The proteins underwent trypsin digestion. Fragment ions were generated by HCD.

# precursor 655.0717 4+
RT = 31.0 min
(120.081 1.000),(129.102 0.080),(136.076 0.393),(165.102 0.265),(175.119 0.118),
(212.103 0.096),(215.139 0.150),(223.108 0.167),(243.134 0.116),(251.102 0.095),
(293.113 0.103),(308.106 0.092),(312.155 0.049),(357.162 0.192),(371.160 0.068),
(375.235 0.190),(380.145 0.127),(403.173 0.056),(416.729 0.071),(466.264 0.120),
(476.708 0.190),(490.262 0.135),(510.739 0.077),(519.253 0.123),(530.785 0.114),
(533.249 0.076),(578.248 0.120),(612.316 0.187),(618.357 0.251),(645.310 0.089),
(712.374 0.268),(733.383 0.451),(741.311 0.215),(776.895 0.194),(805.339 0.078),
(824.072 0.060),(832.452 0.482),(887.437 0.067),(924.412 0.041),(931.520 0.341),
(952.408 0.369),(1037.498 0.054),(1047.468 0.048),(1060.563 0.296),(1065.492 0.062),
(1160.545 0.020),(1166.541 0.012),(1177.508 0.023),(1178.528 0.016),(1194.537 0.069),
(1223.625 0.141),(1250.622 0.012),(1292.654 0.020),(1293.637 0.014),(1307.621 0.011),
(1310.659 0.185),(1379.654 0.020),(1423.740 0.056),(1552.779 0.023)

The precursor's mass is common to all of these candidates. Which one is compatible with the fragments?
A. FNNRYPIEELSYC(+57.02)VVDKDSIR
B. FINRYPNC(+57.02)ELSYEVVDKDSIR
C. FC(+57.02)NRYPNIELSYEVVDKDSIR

C, peptide FC(+57.02)NRYPNIELSYEVVDKDSIR. Matched b and y ions stand at 10 for A, 23 for B and 29 for C.

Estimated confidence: near certain
Fragment assignments:
immonium F: 120.081
immonium Y: 136.076
y1: 175.119
PN internal: 212.103
IE-28 internal: 215.139
SY-28 internal: 223.108
IE internal: 243.134
SY internal: 251.102
YE internal: 293.113
b2: 308.106
b5(2+): 371.160
y3: 375.235
SYE internal: 380.145
y7(2+): 416.729
y8(2+): 466.264
b7(2+): 476.708
y4: 490.262
y9(2+): 530.785
b8(2+): 533.249
b4: 578.248
y10(2+): 612.316
y5: 618.357
b10-18(2+): 645.310
y12(2+): 712.374
y6: 733.383
b5: 741.311
y13(2+): 776.895
y20(3+): 824.072
y7: 832.452
a7: 924.412
y8: 931.520
b7: 952.408
a8: 1037.498
y9: 1060.563
b8: 1065.492
a9: 1166.541
b9-17: 1177.508
b9: 1194.537
y10: 1223.625
y11-18: 1292.654
y11-17: 1293.637
b10: 1307.621
y11: 1310.659
y12: 1423.740
y13: 1552.779